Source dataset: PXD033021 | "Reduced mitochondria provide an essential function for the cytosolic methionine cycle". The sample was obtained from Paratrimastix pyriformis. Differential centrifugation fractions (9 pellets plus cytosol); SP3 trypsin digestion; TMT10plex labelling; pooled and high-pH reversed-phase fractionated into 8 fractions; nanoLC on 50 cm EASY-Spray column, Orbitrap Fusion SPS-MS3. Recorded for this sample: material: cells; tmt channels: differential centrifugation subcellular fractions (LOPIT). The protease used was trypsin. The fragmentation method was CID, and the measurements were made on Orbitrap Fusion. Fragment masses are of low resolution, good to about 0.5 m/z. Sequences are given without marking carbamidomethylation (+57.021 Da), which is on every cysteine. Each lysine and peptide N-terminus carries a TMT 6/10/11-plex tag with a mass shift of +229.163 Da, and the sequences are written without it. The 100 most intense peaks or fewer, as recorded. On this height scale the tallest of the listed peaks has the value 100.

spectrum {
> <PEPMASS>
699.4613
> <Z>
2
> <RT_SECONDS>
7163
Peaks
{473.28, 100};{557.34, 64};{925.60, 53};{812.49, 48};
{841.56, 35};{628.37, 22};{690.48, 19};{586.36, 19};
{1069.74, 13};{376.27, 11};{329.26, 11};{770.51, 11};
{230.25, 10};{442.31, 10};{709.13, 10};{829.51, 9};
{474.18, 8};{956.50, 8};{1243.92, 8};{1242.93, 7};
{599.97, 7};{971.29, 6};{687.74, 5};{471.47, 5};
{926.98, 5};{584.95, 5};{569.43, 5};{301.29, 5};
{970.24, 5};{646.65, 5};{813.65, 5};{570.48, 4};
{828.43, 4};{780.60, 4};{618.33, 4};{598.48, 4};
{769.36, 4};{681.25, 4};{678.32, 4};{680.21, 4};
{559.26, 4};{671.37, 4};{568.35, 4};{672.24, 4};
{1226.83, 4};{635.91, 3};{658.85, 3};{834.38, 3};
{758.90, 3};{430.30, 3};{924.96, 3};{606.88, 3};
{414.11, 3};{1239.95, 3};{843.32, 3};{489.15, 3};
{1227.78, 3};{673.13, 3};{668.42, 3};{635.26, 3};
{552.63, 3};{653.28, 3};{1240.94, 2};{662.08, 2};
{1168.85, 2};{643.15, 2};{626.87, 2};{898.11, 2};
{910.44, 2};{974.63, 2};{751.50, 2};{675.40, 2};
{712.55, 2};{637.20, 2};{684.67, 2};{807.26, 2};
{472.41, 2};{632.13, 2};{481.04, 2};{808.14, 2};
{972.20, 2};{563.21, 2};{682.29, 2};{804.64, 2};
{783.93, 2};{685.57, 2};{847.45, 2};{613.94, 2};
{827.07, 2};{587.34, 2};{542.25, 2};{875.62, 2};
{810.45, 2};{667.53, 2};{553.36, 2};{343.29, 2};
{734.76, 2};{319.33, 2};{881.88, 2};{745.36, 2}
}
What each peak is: 301.29 (a(1)); 329.26 (b(1)); 376.27 (y(1)); 442.31 (b(2)); 473.28 (y(2)); 474.18 (y(2) M+1); 557.34 (b(3)); 568.35 (y(3)-H2O); 569.43 (y(3)-NH3); 586.36 (y(3)); 587.34 (y(3) M+1); 628.37 (b(4)); 690.48 (parent-H2O^2); 770.51 (y(5)); 812.49 (b(6)); 813.65 (b(6) M+1); 841.56 (y(6)); 925.60 (b(7)); 956.50 (y(7)); 1069.74 (y(8))
Putative peptide: VLDAALLPK
Certainty: 99%
Elemental formula: C60[13C]8H118N12[15N]2O16; Calculated monoisotopic mass: 1396.9059 Da; Matched intensity: 64%; Bond coverage: 7 of 8; From protein: 60S ribosomal protein L6-B (PAPYR_9642, A0ABQ8UDH0); Position in protein: 110-118; Precursor neutral mass: 1396.908 Da; Order not shown by the fragments: A5-L6